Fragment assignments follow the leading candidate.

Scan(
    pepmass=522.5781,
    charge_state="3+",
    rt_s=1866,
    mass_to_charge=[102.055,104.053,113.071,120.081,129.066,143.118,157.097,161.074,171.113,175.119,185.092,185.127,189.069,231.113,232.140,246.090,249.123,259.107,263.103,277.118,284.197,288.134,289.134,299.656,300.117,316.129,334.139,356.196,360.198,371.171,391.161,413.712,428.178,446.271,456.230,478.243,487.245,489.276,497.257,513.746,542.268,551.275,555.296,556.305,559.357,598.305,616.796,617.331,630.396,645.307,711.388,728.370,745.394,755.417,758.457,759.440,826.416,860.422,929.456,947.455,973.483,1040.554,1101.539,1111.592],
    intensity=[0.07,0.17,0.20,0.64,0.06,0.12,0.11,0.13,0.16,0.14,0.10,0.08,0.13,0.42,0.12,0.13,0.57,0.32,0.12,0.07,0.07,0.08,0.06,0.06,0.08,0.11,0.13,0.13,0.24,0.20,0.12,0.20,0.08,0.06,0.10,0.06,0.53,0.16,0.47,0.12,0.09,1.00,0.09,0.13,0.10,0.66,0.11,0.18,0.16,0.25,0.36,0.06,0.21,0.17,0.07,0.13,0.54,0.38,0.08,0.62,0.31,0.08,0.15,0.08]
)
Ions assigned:
* 175.119 = y1 +R
* 232.140 = y2 +G
* 360.198 = y3 +Q
* 497.257 = y4 +H
* 598.305 = y5 +T
* 299.656 = y5++
* 711.388 = y6 +L
* 356.196 = y6++
* 826.416 = y7 +D
* 413.712 = y7++
* 973.483 = y8 +F
* 487.245 = y8++
* 1101.539 = y10 +GA
* 551.275 = y10++
* 616.796 = y11++ +M
* 645.307 = y12++ +G
* 277.118 = b2 +EF
* 334.139 = b3 +G
* 478.243 = y8-H2O++
* 542.268 = y10-H2O++
* 259.107 = b2-H2O
* 316.129 = b3-H2O
* 102.055 = a1
* 249.123 = a2
* 129.066 = int(GA)
* 161.074 = int(GM-CO)
* 189.069 = int(GM)
* 246.090 = int(GMG)
* 263.103 = int(FD)
* 391.161 = int(GAFD)
* 104.053 = imm M
* 120.081 = imm F
Shortlist:
  EFGMGAFDLTHQGR (99%)
Modifications: none; Theoretical neutral mass: 1564.7093 Da; Precursor error: +2.0 ppm; Explained intensity: 63%; Bond coverage: 11 of 13; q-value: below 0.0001; Protein's organism: Akkermansia muciniphila; Observed mass: 1564.712 Da; Order not fixed by the main ion series: E1-F2, G5-A6

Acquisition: The sample under study is from Akkermansia muciniphila ATCC BAA-835. Cell pellets lysed by sonication in Tris buffer, proteins reduced, alkylated and trypsin digested; peptides analysed by nanoLC-MS/MS on an nLC1000 with an Orbitrap Exploris 480. The sample: strain: MucT (ATCC BAA-835); material: cells; medium: basal medium; treatment: vehicle control; time: 12 h. Proteins were proteolysed with trypsin. Note that the data were acquired on Orbitrap Exploris 480 with HCD fragmentation.